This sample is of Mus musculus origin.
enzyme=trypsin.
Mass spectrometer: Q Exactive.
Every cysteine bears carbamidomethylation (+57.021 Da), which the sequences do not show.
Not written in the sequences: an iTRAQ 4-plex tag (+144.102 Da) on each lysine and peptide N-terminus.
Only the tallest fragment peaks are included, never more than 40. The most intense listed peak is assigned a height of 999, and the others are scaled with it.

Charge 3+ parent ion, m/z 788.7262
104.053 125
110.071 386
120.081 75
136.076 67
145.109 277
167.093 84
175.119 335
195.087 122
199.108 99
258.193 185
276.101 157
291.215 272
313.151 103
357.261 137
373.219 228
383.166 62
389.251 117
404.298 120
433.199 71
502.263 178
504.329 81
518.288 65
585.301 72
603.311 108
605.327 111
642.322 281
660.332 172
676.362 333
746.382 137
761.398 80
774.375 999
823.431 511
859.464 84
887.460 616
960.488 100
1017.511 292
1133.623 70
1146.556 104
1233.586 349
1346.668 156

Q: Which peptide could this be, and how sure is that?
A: LDETGNLMISEGHFASETIR (confidence 99%)

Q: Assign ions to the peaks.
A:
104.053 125 Imm-M
110.071 386 Imm-H
120.081 75 Imm-F
136.076 67 unassigned
145.109 277 whole tag
167.093 84 int(GH-CO)
175.119 335 y1
195.087 122 int(GH)
199.108 99 unassigned
258.193 185 b1
276.101 157 unassigned
291.215 272 unassigned
313.151 103 unassigned
357.261 137 unassigned
373.219 228 b2
383.166 62 unassigned
389.251 117 y3
404.298 120 unassigned
433.199 71 unassigned
502.263 178 b3
504.329 81 unassigned
518.288 65 y4
585.301 72 b4-H2O
603.311 108 b4
605.327 111 y5
642.322 281 b5-H2O
660.332 172 b5
676.362 333 y6
746.382 137 a6
761.398 80 unassigned
774.375 999 b6
823.431 511 y7
859.464 84 a7
887.460 616 b7
960.488 100 y8
1017.511 292 y9
1133.623 70 unassigned
1146.556 104 y10
1233.586 349 y11
1346.668 156 y12

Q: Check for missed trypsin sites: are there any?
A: Missed cleavages: none.